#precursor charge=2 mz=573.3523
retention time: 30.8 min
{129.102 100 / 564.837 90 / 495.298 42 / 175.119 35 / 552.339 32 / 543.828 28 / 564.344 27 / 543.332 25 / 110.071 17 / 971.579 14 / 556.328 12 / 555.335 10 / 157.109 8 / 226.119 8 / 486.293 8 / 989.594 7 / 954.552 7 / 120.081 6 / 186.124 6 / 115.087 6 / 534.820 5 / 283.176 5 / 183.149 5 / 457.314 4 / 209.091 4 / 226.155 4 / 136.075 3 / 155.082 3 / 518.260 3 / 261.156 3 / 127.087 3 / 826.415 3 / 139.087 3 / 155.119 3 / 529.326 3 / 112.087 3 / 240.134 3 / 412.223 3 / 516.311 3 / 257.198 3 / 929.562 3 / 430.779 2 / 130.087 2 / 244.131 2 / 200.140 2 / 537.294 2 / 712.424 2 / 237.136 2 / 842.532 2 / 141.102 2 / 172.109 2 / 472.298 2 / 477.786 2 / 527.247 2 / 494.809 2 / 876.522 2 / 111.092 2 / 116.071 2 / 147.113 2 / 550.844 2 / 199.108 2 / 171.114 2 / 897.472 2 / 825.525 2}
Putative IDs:
1. RLFGRVLER [probable]
Chemical formula: C51H88N18O12 | Calculated monoisotopic mass: 1144.6829 Da | Precursor error: +6.2 ppm | Explained intensity: 42% | Bonds covered: 4 of 8 | Protein: Endoplasmic reticulum protein SC65 (P3H4, Q92791) | Organism: Homo sapiens | Measured neutral mass: 1144.690 Da
Peak assignments: 175.119 -> y1, 516.311 -> y4, 989.594 -> y8, 495.298 -> y8^2+, 842.532 -> b7, 971.579 -> b8, 486.293 -> b8^2+, 157.109 -> y1-H2O, 712.424 -> b6-NH3, 954.552 -> b8-NH3, 477.786 -> b8-NH3^2+, 564.344 -> prec-H2O^2+, 564.837 -> prec-NH3^2+, 112.087 -> immonium R-NH3, 120.081 -> immonium F

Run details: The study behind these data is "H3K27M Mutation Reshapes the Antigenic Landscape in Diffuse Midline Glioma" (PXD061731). Sample organism: Homo sapiens. Recorded for this sample: strain: BT245; material: cells; genotype: H3K27M knockout (mutant H3F3A allele disrupted); health: diffuse midline glioma, H3K27-altered; treatment: untreated; medium: tumour stem medium; extract: HLA class I immunoprecipitation (W6/32). Digestion: none; peptides measured without protease treatment. Acquired on Orbitrap Exploris 480 with HCD.